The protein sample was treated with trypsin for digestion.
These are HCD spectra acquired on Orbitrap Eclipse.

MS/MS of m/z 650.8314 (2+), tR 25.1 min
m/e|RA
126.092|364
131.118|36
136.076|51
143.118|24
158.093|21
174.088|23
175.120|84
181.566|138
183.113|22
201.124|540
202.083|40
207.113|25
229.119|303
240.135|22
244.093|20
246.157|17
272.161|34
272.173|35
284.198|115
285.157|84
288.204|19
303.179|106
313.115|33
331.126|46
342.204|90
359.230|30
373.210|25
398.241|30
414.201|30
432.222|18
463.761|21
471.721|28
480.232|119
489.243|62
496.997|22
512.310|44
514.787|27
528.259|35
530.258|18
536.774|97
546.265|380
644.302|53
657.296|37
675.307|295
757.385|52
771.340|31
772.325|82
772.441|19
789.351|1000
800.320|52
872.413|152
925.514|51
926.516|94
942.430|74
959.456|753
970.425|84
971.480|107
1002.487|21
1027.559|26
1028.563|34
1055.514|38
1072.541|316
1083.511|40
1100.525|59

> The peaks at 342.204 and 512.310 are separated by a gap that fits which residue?
That is a gap of 170.106, so it matches lysine (K) with acetylation (residue mass 170.106).

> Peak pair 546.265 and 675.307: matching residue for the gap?
Gap of 129.042 observed, consistent with residue mass 129.043 for glutamate (E).

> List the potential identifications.
DIIK(ac)NEGGEGAR
P(correct): 99%
Other contenders: nothing close

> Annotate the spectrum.
789.351 -> y8, 959.456 -> y9, 201.124 -> a2, 546.265 -> y6, 126.092 -> Imm-K(ac)-NH3, 1072.541 -> y10, 229.119 -> b2, 675.307 -> y7, 480.232 -> y9^2, 284.198 -> internal IK(ac), 303.179 -> y3, 536.774 -> y10^2, 342.204 -> b3, 175.120 -> y1, 285.157 -> internal K(ac)N, 772.325 -> y8-NH3, 942.430 -> y9-NH3, 489.243 -> y5, 512.310 -> b4, 1055.514 -> b10, 657.296 -> y7-H2O, 528.259 -> b10^2, 771.340 -> y8-H2O, 414.201 -> internal K(ac)NE, 398.241 -> internal IK(ac)N, 471.721 -> y9-NH3^2, 143.118 -> Imm-K(ac), 158.093 -> y1-NH3, 244.093 -> internal NE, 432.222 -> y4, 246.157 -> y2

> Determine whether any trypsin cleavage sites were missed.
No, none.